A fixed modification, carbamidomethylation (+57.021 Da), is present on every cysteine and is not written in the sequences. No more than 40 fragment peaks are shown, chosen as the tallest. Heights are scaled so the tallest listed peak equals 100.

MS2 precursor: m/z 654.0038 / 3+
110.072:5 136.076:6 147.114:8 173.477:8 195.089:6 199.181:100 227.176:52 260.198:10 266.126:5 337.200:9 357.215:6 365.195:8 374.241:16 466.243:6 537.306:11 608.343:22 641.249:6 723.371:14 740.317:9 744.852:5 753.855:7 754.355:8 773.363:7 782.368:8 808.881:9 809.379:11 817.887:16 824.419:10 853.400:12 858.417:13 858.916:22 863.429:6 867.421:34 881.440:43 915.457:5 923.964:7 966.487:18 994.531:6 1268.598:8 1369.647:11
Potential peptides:
- LLVAGHTCNLGTDAYNLK (confidence 0.99)
Modifications: only the fixed ones; Error: +0.6 ppm; Explained intensity: 91%; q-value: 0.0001; From protein: OmpA family protein (DVU_1422, Q72C62); Location: 286-303; Precursor neutral mass: 1958.990 Da; Order not fixed by the main ion series: C8-N9
Fragment matches: 147.114: y1 | 260.198: y2 | 374.241: y3 | 537.306: y4 | 608.343: y5 | 723.371: y6 | 824.419: y7 | 881.440: y8 | 994.531: y9 | 1268.598: y11 | 1369.647: y12 | 753.855: y13++ | 782.368: y14++ | 817.887: y15++ | 867.421: y16++ | 923.964: y17++ | 227.176: b2 | 966.487: b9 | 357.215: y3-NH3 | 863.429: y8-H2O | 744.852: y13-H2O++ | 773.363: y14-H2O++ | 808.881: y15-H2O++ | 809.379: y15-NH3++ | 858.417: y16-H2O++ | 858.916: y16-NH3++ | 915.457: y17-NH3++ | 199.181: a2 | 195.089: int GH | 266.126: int AGH | 365.195: int VAGH | 110.072: imm H | 136.076: imm Y | 754.355: y13++ isotope

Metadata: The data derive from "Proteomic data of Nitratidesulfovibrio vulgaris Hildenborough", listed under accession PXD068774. This sample is of Nitratidesulfovibrio vulgaris str. Hildenborough origin. Experimental condition: strain: Hildenborough DSM 644; material: whole cell pellet; treatment: no sulfamethoxazole; dose: 0 µM; medium: hydrogen, acetate, sulfate; time: day 31, late stationary phase; extract: tryptic digest of crude extract. The enzyme used for digestion was trypsin. Instrument: Orbitrap Fusion; fragmentation: HCD.